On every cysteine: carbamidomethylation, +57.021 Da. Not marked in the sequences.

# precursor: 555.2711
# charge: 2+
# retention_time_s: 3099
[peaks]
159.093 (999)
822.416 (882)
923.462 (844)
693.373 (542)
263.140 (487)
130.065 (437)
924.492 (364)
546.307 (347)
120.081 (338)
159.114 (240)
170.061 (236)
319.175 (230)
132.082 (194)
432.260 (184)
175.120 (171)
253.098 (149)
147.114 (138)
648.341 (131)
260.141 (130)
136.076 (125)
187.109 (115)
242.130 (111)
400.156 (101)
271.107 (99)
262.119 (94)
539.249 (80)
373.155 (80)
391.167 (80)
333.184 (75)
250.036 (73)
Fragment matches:
175.120,y_1 +R
319.175,y_3 +GS
432.260,y_4 +I
546.307,y_5 +N
693.373,y_6 +F
822.416,y_7 +E
923.462,y_8 +T
260.141,a_2
262.119,FN internal
373.155,EFN-H2O internal
391.167,EFN internal
120.081,immonium F
159.093,immonium W
Proposed peptides:
* WTEFNIGSR (confident)
Modified residues: none | Monoisotopic mass: 1108.5302 Da | Precursor error: -2.3 ppm | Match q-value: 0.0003 | Species: Aspergillus oryzae | Precursor neutral mass: 1108.528 Da | Residues the ladder does not order: G7-S8

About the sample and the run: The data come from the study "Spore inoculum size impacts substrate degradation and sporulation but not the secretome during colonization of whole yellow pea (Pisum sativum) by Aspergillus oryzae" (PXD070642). The study's record names Lathyrus oleraceus and Aspergillus oryzae RIB40. Aqueous extracts of colonized peas; SDC lysis, TCEP/CAA reduction-alkylation, Lys-C/trypsin digestion, C18 cleanup; nanoLC C18 85 min gradient, Orbitrap Exploris 480 DDA HCD, technical triplicates. Conditions of this sample: material: aqueous extract of colonized pea; time: 7 days; medium: whole yellow pea (solid-state fermentation). The protein sample was treated with trypsin for digestion. Recorded on Orbitrap Exploris 480.